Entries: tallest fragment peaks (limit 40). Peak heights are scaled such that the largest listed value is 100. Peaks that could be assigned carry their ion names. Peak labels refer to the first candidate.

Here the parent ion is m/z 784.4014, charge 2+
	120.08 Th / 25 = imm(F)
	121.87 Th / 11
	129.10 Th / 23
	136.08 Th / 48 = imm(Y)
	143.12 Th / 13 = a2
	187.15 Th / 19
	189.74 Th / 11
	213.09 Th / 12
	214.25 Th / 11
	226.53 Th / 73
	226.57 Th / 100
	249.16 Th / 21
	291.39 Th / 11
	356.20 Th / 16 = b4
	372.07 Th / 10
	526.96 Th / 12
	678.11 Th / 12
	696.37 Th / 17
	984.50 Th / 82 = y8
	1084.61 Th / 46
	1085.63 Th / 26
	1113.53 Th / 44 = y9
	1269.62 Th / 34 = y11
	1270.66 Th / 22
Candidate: VAQGVEPAYSFMIR
Confidence: probable
Modified residues: none | Elemental formula: C71H110N18O20S | Theoretical neutral mass: 1566.7864 Da | Error: +1.1 ppm | Explained intensity: 37% | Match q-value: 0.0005 | From protein: assimilatory sulfite reductase (NADPH) (FOMPIDRAFT_1049163, S8E7B9) | Residues: 945-958 | Observed mass: 1566.788 Da | Residues whose order the peaks leave open: V1-Q3, P7-R14

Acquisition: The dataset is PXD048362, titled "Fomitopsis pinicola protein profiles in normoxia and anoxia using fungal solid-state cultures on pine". Biological source: Fomitopsis pinicola. The proteins were cleaved with trypsin. The mass spectrometer was Orbitrap Exploris 480.